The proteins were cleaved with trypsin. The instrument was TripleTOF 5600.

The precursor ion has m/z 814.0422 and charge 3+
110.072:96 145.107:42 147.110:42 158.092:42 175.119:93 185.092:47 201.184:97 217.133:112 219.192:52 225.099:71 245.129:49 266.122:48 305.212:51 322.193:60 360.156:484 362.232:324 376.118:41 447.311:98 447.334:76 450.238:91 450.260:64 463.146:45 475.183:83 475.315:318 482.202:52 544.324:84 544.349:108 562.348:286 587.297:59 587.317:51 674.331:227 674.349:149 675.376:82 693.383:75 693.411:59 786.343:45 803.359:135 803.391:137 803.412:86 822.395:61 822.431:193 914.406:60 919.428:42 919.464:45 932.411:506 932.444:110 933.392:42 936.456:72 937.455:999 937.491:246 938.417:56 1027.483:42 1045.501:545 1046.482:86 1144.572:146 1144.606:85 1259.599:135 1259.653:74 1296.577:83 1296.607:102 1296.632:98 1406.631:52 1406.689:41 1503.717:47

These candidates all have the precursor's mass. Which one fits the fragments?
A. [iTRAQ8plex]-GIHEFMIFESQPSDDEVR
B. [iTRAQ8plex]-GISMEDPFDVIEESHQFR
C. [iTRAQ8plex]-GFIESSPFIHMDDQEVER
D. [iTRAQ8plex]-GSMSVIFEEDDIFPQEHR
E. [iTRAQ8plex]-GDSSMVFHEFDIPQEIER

Which one? B, [iTRAQ8plex]-GISMEDPFDVIEESHQFR. Matched b and y ion counts: 3 for A, 19 for B, 2 for C, 2 for D and 3 for E.

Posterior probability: 0.99
Peaks accounted for: 110.072 is imm H, 158.092 is y1-17, 175.119 is y1, 217.133 is internal-PF-28, 225.099 is internal-SH, 245.129 is internal-PF, 266.122 is internal-HQ, 305.212 is tag ion, 322.193 is y2, 360.156 is internal-DPF, 362.232 is b1, 376.118 is internal-MED, 450.238 is y3, 463.146 is internal-SMED, 475.183 is internal-DPFD, 475.315 is b2, 482.202 is internal-ESHQ, 544.349 is b3-18, 562.348 is b3, 587.297 is y4, 674.331 is y5, 675.376 is b4-18, 693.383 is b4, 786.343 is y6-17, 803.391 is y6, 822.431 is b5, 914.406 is y7-18, 919.464 is b6-18, 932.411 is y7, 937.455 is b6, 1027.483 is y8-18, 1045.501 is y8, 1144.572 is y9, 1259.599 is y10, 1296.607 is b9, 1406.689 is y11, 1503.717 is y12